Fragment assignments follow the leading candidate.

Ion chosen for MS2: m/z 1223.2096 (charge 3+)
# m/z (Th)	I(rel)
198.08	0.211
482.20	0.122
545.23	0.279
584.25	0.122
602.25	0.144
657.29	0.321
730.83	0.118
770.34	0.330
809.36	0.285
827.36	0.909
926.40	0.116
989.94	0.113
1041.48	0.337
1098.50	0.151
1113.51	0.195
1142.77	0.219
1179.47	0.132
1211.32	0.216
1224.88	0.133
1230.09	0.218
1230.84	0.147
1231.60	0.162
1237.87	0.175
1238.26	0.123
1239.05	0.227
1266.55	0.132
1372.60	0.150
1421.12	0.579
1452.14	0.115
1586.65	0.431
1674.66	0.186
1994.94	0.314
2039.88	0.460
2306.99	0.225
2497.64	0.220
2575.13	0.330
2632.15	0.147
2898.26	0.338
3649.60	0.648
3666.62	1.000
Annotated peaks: 657.29 (y5); 1586.65 (y14); 2039.88 (y19); 2306.99 (y22 +PP[Oxidation]G); 1239.05 (y24++ +P[Oxidation]G); 1372.60 (y27++ +P[Oxidation]GP); 1421.12 (y28++ +P); 2898.26 (y29 +G); 545.23 (b6); 602.25 (b7 +G); 770.34 (b9 +PA); 827.36 (b10 +G); 1994.94 (b23); 584.25 (b7-H2O); 809.36 (b10-H2O)
Best match: GSQGSQGPAGPP[Oxidation]GPP[Oxidation]GPP[Oxidation]GPP[Oxidation]GVSGGGYDFGFEGDFYR
How sure: 0.25
Other possibilities: something else - 0.75
Precursor neutral mass: 3666.607 Da

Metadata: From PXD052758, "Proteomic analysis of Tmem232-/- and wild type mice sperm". Taxonomy: Mus musculus. The sample: material: sperm from caudal epididymis; time: 8 weeks old; multiplexed genotypes: Tmem232 knockout and wild type. Digestion of the proteins employed trypsin. Spectra from timsTOF Pro. Fragment peaks have been charge-reduced to 1+ wherever their charge could be determined.